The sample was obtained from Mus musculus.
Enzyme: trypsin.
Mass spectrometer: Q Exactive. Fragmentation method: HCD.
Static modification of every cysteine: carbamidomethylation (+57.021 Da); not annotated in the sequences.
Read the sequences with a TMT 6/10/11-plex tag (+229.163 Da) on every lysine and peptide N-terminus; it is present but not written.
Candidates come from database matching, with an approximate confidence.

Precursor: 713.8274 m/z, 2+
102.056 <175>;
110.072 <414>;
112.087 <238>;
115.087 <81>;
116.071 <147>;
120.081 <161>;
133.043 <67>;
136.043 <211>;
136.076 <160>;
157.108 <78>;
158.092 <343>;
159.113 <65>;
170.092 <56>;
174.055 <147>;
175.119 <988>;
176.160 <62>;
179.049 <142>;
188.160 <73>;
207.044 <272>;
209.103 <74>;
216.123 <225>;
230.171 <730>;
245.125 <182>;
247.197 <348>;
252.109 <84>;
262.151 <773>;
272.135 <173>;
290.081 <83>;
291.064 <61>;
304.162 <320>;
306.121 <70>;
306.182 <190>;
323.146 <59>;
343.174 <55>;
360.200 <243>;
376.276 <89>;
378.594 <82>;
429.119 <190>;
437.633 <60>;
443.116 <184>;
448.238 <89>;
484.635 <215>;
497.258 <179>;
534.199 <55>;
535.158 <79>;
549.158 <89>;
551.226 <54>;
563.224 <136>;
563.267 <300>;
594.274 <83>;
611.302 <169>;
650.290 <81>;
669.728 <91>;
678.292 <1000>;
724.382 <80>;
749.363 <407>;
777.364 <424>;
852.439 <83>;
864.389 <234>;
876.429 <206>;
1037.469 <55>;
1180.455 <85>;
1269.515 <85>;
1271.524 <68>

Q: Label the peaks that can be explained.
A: y1 175.119 | y2 262.151 | y4 551.226 | y5 650.290 | y6 749.363 | y7 864.389 | b1 448.238 | b2 563.267 | b3 678.292 | b4 777.364 | b5 876.429 | y1-H2O 157.108 | y1-NH3 158.092 | y2-NH3 245.125 | y4-NH3 534.199 | CE internal 290.081 | imm(E) 102.056 | imm(R-NH3) 112.087 | imm(C(cam)) 133.043 | whole tag 230.171

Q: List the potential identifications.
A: W(diox)DDVVCESR, 0.90

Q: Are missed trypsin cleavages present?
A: There are none.

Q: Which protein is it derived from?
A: Laminin subunit beta-2 (Lamb2, Q61292), residues 200 to 208.